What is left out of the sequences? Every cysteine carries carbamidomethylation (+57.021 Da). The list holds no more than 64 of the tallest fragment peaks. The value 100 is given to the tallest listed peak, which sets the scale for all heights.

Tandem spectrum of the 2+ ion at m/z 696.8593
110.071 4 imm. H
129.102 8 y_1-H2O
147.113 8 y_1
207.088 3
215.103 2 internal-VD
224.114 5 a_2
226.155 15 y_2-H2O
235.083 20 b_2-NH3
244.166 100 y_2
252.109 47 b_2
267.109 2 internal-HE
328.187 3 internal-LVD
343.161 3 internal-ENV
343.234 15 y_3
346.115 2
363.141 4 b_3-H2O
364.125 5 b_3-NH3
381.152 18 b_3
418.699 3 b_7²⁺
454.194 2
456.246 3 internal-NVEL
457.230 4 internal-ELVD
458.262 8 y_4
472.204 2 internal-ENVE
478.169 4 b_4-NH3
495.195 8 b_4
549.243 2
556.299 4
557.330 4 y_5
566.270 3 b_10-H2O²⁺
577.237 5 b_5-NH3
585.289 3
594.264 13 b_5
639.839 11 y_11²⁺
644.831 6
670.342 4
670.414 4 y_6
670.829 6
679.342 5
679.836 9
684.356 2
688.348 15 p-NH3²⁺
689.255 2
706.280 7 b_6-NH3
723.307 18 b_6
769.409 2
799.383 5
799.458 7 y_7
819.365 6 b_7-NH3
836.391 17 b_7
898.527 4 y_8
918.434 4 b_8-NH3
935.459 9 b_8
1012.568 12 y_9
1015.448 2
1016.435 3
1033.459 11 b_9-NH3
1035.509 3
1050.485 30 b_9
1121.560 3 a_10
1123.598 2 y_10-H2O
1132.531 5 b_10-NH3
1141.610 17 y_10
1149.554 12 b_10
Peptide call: NHENVELVDVPK
Match probability: 99%
Next best: n/a
PTMs: none
Chemical formula: C60H97N17O21
Calculated monoisotopic mass: 1391.7045 Da
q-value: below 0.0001
Stretches of unproven order: none

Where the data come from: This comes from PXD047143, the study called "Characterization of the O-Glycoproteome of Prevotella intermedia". Sample species: Prevotella intermedia ATCC 25611 = DSM 20706. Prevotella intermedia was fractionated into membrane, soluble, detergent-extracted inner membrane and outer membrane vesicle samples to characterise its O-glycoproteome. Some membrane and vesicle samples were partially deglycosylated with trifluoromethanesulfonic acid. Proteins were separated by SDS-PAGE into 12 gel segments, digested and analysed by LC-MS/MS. The sample: strain: ATCC 25611. Enzymatic digestion was performed using trypsin. Instrument used: Orbitrap Fusion Lumos.